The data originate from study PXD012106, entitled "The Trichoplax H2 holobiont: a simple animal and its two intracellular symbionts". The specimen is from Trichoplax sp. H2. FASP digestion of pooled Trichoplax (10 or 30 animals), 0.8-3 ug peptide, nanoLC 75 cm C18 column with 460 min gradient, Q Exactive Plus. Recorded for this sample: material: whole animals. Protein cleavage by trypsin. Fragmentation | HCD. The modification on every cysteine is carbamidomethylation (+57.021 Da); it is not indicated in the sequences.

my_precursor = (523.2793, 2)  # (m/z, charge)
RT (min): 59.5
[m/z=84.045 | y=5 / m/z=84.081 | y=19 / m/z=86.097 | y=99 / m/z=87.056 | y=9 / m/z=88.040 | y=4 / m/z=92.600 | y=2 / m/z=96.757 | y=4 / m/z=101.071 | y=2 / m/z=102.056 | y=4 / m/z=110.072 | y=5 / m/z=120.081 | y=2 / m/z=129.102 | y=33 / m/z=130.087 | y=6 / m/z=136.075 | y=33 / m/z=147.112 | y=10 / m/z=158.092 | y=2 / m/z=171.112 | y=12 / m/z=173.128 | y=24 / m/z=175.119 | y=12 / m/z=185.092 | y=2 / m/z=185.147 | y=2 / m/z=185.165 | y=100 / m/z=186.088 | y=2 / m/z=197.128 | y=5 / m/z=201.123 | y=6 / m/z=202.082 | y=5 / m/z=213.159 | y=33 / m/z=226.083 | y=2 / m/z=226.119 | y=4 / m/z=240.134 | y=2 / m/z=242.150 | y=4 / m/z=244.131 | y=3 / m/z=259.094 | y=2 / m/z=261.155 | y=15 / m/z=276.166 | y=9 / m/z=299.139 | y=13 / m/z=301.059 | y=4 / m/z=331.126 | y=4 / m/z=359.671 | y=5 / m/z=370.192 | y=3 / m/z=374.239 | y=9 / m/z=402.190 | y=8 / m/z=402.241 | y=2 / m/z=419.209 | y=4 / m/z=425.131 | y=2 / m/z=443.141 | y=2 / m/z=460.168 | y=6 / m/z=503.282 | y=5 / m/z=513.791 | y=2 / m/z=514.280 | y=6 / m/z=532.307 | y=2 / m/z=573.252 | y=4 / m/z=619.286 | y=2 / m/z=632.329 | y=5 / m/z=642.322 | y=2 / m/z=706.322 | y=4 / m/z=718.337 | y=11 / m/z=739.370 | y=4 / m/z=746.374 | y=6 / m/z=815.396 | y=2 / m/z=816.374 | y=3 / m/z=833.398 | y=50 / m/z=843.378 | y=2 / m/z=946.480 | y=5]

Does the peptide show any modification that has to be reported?
Modifications to report: none.

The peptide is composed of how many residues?
Residue count: 9.

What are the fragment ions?
147.112: y1; 261.155: y2; 374.239: y3; 503.282: y4; 632.329: y5; 746.374: y6; 833.398: y7; 946.480: y8; 213.159: b2; 129.102: y1-H2O; 130.087: y1-NH3; 244.131: y2-NH3; 816.374: y7-NH3; 185.165: a2; 173.128: int(LS-CO); 201.123: int(LS); 202.082: int(SN); 259.094: int(EE); 331.126: int(SNE); 460.168: int(SNEE); 84.045: imm. E-H2O; 84.081: imm. K-NH3; 86.097: imm. L/I; 87.056: imm. N; 102.056: imm. E

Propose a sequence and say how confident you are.
VLSNEELNK
Confidence: almost certain, 99%

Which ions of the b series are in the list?
b2.